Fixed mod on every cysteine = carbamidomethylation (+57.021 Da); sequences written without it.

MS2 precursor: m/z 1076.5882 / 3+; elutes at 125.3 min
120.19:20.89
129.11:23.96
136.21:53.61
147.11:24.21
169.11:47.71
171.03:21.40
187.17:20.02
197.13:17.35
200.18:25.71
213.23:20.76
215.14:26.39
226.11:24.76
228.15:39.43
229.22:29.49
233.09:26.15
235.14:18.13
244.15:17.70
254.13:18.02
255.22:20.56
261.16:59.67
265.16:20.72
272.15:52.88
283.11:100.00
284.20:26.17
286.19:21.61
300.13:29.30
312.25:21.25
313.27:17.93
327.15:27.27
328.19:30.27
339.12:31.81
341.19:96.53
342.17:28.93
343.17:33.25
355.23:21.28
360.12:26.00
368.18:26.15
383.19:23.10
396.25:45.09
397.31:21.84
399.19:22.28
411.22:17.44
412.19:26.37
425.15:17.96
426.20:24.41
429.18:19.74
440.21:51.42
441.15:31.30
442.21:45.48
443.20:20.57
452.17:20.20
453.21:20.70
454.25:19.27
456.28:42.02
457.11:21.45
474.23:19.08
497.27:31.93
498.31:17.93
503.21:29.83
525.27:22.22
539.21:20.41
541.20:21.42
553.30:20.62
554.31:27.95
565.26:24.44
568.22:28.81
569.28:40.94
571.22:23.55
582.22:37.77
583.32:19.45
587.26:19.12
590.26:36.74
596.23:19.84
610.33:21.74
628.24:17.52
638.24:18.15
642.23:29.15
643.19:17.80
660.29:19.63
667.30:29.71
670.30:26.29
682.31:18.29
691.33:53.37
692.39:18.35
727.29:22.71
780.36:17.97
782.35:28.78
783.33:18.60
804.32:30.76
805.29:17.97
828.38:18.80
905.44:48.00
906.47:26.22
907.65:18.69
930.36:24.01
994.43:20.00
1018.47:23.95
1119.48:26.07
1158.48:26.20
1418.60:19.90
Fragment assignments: y1 +K at 147.11 | y2 +N at 261.16 | y3 +V at 360.12 | y4 +E[Methyl] at 503.21 | y5 +S at 590.26 | y6 +T at 691.33 | y7 +L at 804.32 | y8 +T at 905.44 | y9 +L at 1018.47 | y10 +T at 1119.48 | y13 +GEL at 1418.60 | b3 +LDV at 328.19 | b4 +A at 399.19 | b5 +G at 456.28 | b6 +I at 569.28 | b7 +T at 670.30 | b8 +G at 727.29 | b11 +PVA at 994.43 | y1-H2O at 129.11 | y3-NH3 at 343.17 | a3 at 300.13 | immonium Y at 136.21 | y6 iso1 at 692.39 | y7 iso1 at 805.29 | y8 iso1 at 906.47
First choice: LDVAGITGPVAAYSVPANIGELTLTLTSE[Methyl]VNK
Confidence: 0.90
Modifications: methylation on E29
Chemical formula: C144H239N35O48
Precursor mass error: +2.8 ppm
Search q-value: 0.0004
Precursor neutral mass: 3226.743 Da
Stretches of unproven order: L1-V3, P9-A11, A12-I19, G20-L22

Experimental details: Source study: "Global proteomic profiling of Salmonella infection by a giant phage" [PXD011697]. Species of origin: Salmonella phage SPN3US. The sample: material: cells; medium: M9CA medium with glucose. The proteins had been digested by trypsin. What were the spectra measured on? Orbitrap Fusion Lumos. The fragment scans are low resolution (about ±0.5 m/z).